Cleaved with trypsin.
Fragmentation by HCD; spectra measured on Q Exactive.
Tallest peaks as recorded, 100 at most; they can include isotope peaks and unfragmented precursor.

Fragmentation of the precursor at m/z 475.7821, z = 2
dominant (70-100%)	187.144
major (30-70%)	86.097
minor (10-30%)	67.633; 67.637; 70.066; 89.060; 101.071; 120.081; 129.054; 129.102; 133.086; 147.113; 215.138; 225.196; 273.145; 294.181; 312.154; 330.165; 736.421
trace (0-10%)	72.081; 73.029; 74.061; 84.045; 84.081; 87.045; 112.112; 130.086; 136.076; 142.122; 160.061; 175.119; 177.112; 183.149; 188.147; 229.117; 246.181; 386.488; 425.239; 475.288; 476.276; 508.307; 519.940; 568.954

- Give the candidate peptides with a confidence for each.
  {"TIDITLFK": "98%"}

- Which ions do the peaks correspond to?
  147.113 y1 +K, 294.181 y2 +F, 508.307 y4 +TL, 736.421 y6 +DI, 215.138 b2 +TI, 330.165 b3 +D, 129.102 y1-H2O, 130.086 y1-NH3, 312.154 b3-H2O, 425.239 b4-H2O, 74.061 a1, 187.144 a2, 229.117 int(ID), 475.288 int(ITLF), 84.081 imm(K-NH3), 86.097 imm(L/I), 120.081 imm(F), 188.147 a2+i

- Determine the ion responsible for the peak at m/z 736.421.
  The peak at m/z 736.421 is the ion y6, which here means the last 6 residues (DITLFK), charge 1+.

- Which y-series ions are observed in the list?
  y1, y2, y4 and y6.

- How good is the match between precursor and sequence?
  Compared with the calculated m/z (475.7815), the error amounts to +1.3 ppm.

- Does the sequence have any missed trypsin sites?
  Zero.